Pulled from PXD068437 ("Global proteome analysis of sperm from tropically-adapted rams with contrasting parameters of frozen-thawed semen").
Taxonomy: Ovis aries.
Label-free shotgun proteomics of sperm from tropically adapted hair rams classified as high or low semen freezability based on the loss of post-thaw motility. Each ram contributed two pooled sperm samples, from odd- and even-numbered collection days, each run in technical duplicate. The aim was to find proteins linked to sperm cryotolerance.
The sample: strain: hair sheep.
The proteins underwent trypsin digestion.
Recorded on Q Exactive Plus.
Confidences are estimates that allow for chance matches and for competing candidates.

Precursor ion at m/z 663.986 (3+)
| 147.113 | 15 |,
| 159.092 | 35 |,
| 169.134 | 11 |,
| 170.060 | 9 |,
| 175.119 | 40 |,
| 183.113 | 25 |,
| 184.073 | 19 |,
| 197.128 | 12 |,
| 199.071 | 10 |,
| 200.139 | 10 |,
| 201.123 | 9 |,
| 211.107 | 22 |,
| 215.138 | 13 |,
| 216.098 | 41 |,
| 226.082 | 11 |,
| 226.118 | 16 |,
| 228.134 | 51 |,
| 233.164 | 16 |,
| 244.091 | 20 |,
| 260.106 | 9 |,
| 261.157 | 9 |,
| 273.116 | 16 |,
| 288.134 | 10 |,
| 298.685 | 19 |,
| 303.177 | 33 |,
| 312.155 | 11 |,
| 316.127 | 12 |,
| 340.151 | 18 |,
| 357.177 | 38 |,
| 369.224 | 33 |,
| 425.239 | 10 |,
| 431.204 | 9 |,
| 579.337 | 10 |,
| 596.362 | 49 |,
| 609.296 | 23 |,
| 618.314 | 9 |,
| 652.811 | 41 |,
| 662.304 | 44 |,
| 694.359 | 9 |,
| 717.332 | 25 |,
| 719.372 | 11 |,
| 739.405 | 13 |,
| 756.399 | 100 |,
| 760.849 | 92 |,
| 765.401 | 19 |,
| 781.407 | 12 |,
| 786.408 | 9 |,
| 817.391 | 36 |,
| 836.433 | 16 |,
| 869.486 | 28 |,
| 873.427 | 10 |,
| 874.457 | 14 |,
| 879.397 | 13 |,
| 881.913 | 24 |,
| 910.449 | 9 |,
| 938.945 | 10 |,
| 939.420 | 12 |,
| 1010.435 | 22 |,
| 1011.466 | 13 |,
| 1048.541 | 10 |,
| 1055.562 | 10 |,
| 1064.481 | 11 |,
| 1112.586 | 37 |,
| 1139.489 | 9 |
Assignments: 175.12 y1, 369.22 y3, 596.36 y5, 298.69 y5^2, 609.30 y11^2, 652.81 y12^2, 717.33 y13^2, 760.85 y14^2, 817.39 y15^2, 881.91 y16^2, 228.13 b2, 357.18 b3, 579.34 y5-17, 694.36 y6-17, 765.40 y7-17, 836.43 y8-17, 211.11 b2-17, 340.15 b3-17, 200.14 a2, 183.11 internal LS-18, 201.12 internal LS, 216.10 internal NE-28, 226.08 internal NE-18, 244.09 internal NE
Possible sequences:
1. LNELSESGC(+57.02)FAADARPPR	99%
Mods: carbamidomethylation on C9 | Calculated monoisotopic mass: 1988.9374 Da | Share of listed intensity explained: 50% | Bonds covered: 9 of 17 | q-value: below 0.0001 | Residues whose order the peaks leave open: L1-N2, G8-D13, A14-R15